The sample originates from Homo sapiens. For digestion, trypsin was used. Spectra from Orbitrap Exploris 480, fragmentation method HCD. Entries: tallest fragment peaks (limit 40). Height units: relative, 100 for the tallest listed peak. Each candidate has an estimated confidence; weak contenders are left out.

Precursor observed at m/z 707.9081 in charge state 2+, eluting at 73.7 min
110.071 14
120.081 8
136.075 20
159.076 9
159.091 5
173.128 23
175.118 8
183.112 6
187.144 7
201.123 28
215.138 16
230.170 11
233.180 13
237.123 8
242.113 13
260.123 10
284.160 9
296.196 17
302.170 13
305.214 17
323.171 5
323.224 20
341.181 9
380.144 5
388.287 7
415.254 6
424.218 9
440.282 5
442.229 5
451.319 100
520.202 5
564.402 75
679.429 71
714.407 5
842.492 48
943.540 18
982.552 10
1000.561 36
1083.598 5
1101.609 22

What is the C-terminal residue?
Lysine, K.

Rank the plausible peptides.
LSITGTYDLK[TMTpro], probability 0.99

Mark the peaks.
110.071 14 ?
120.081 8 ?
136.075 20 Imm-Y
159.076 9 int TG
159.091 5 ?
173.128 23 a2
175.118 8 ?
183.112 6 b2-H2O
187.144 7 int IT-CO
201.123 28 b2
215.138 16 int IT
230.170 11 ?
233.180 13 ?
237.123 8 ?
242.113 13 int TGT-H2O
260.123 10 int TGT
284.160 9 int SIT-H2O
296.196 17 b3-H2O
302.170 13 int SIT
305.214 17 tag ion
323.171 5 ?
323.224 20 ?
341.181 9 ?
380.144 5 int TYD
388.287 7 ?
415.254 6 b4
424.218 9 ?
440.282 5 ?
442.229 5 ?
451.319 100 y1
520.202 5 ?
564.402 75 y2
679.429 71 y3
714.407 5 ?
842.492 48 y4
943.540 18 y5
982.552 10 y6-H2O
1000.561 36 y6
1083.598 5 y7-H2O
1101.609 22 y7

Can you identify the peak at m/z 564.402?
What appears at m/z 564.402 is y2, namely the last 2 residues (LK), charge 1+.

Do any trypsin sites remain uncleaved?
None were missed.

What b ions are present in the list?
b2 and b4.